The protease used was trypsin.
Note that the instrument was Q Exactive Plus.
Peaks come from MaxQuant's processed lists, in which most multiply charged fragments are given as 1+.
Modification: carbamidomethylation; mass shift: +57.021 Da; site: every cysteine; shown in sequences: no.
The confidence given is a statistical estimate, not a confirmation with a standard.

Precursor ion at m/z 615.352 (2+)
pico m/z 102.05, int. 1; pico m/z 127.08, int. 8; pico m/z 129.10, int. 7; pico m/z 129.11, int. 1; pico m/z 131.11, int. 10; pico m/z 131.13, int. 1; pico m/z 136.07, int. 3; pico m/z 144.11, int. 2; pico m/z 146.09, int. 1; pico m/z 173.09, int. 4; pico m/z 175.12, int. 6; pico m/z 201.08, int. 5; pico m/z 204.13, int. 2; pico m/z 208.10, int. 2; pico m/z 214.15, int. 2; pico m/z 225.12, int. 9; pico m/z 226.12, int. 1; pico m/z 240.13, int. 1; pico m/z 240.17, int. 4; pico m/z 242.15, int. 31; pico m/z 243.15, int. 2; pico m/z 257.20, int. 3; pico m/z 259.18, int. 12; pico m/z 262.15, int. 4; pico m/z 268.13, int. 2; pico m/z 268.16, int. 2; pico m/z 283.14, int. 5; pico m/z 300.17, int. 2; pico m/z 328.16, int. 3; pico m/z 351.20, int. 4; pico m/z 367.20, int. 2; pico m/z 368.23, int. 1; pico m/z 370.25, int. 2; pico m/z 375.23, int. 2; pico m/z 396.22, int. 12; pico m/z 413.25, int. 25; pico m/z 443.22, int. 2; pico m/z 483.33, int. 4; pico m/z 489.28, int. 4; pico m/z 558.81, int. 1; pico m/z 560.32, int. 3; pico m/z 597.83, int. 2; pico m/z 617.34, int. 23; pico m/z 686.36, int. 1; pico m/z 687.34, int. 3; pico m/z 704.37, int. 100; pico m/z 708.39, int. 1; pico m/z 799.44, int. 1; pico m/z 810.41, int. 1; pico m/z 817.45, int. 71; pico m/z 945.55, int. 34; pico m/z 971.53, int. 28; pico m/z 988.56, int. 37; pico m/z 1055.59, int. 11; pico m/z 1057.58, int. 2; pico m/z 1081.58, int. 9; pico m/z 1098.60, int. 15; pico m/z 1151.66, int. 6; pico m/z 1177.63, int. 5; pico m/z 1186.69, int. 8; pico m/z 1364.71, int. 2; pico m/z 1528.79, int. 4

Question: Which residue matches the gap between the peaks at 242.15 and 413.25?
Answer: The step is 171.10; lysine (K) with carbamylation has residue mass 171.10 and matches it.

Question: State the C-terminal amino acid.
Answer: R, arginine.

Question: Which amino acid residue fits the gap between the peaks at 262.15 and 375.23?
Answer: Spacing 113.08 -> leucine or isoleucine (L/I), residue mass 113.08.

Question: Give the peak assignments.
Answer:
* 262.15 = y2 +SR
* 375.23 = y3 +L
* 489.28 = y4 +N
* 560.32 = y5 +A
* 617.34 = y6 +G
* 704.37 = y7 +S
* 817.45 = y8 +I
* 988.56 = y9 +K(+43.01)
* 558.81 = y10²⁺ +Q
* 242.15 = b2 +IQ
* 413.25 = b3 +K(+43.01)
* 1055.59 = b10
* 300.17 = y6-H2O²⁺
* 686.36 = y7-H2O
* 687.34 = y7-NH3
* 799.44 = y8-H2O
* 971.53 = y9-NH3
* 1098.60 = y10-H2O
* 396.22 = b3-NH3
* 214.15 = a2

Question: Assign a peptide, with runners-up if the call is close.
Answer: IQK(+43.01)ISGANLSR
Estimated confidence: very likely, 90%